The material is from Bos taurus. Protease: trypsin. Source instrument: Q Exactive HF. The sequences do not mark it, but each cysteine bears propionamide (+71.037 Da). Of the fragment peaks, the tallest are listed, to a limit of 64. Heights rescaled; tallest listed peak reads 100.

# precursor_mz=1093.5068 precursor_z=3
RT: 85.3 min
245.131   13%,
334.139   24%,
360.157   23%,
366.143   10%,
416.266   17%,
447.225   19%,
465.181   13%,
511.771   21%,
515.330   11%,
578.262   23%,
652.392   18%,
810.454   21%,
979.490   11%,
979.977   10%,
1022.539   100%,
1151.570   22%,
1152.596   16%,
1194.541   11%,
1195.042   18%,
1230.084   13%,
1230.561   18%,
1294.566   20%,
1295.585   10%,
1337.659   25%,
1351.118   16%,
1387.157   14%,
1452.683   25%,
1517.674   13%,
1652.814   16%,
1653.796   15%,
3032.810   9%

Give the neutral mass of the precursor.
M = (m/z − 1.00728) × 3 = 3277.499 Da.

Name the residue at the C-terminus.
R (arginine).

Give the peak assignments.
416.266: y3
515.330: y4
652.392: y5
810.454: y7
1022.539: y9
511.771: y9++
1151.570: y10
1337.659: y11
1452.683: y12
1652.814: y14
1194.541: y21++
1294.566: y23++
1351.118: y24++
1517.674: y27++
245.131: b2
360.157: b3
578.262: b5
334.139: internal-DFA
447.225: internal-DFAI
465.181: internal-MDFA
1195.042: y21++ 13C

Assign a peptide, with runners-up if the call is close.
1) LMDFAIEAGDEEGTFSLDWEPDSAHVQLR: confident